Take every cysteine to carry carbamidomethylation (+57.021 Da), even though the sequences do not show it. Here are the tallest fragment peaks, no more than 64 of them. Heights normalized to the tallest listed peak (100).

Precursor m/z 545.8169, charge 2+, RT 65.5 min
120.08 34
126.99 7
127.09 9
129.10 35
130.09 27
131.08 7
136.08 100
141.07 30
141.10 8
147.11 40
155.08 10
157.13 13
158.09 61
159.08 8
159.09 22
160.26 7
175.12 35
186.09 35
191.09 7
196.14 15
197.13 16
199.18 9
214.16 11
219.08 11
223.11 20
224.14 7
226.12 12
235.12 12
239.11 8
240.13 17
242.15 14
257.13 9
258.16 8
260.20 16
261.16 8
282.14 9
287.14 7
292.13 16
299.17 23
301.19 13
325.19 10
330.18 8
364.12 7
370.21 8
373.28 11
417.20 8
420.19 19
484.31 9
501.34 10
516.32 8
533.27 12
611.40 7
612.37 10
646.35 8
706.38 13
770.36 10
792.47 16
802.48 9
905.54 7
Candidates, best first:
- NALYQQLIK | 0.99
Bonds covered: 6 of 8; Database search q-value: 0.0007; Measured neutral mass: 1089.619 Da; Residues whose order the peaks leave open: N1-A2, Y4-Q5
Identified fragments: y1-H2O+ 129.10; y1-NH3+ 130.09; Y immonium 136.08; y1+ 147.11; a2+ 158.09; b2+ 186.09; y2+ 260.20; b3-NH3+ 282.14; b3+ 299.17; internal-QQL 370.21; y3+ 373.28; internal-YQQ 420.19; y4-NH3+ 484.31; y4+ 501.34; internal-LYQQ 533.27; y5-NH3+ 612.37; y6+ 792.47; y7+ 905.54

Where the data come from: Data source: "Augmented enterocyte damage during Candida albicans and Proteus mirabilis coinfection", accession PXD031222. The study covers Candida albicans and Proteus mirabilis HI4320. Sample details: strain: HI4320; medium: KBM cell culture medium; treatment: none (unconditioned medium); time: 5 h. Cleavage enzyme: trypsin. Data acquired on Q Exactive HF.